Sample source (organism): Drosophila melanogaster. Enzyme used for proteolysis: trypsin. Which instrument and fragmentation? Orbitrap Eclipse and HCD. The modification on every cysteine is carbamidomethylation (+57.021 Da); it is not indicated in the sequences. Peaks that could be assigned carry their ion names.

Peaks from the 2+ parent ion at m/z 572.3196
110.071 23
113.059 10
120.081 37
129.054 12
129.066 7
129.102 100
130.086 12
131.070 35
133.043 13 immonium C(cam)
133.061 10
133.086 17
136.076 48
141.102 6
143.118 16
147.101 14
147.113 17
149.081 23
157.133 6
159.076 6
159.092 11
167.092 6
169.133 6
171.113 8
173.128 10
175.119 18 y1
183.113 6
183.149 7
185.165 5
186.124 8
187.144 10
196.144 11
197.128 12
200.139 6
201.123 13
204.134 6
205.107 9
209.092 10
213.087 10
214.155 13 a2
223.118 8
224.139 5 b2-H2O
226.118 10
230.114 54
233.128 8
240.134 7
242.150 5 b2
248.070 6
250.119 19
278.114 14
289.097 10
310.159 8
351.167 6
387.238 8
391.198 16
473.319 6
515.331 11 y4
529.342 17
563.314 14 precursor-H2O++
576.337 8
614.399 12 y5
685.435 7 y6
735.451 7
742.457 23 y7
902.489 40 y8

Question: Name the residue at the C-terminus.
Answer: R, that is, arginine.

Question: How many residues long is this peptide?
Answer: 10 residues in total.

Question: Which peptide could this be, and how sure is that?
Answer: QICGAVINIR, 99%

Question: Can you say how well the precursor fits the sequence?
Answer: Theoretical m/z 572.3188; mass error +1.4 ppm.